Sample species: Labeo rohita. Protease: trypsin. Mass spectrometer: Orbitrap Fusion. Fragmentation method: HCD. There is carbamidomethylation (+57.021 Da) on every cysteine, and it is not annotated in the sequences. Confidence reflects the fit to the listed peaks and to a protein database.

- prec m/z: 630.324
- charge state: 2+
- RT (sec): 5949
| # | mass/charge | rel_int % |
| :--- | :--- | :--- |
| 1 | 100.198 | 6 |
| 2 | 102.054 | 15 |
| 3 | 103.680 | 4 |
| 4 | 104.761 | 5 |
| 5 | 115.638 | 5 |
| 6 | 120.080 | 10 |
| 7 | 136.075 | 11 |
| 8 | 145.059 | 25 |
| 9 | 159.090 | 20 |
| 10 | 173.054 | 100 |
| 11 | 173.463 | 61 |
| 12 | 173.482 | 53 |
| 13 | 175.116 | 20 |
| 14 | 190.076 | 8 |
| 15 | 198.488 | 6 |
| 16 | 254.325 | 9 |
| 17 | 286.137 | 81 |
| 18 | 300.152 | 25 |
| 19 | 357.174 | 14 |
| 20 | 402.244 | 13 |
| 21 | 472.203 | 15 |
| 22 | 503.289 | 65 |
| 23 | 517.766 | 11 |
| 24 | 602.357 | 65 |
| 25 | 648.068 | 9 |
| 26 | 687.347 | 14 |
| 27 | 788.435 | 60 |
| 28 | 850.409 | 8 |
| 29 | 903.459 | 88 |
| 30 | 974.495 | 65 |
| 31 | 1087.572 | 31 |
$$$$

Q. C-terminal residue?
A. The residue is arginine (R).

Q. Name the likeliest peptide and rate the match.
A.
- (carb)-ELADWVTNLR - 90%

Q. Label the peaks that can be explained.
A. imm. E 102.054; a1 145.059; imm. W 159.090; b1 173.054; y1 175.116; b2 286.137; LAD internal 300.152; b3 357.174; y3 402.244; b4 472.203; y4 503.289; y5 602.357; y6 788.435; y7 903.459; y8 974.495; y9 1087.572

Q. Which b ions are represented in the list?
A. b1, b2, b3 and b4.

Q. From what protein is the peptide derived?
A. Ferritin (ROHU_009312, A0A498M9Z8), residues 144 to 153.

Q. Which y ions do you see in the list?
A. y1, y3, y4, y5, y6, y7, y8 and y9.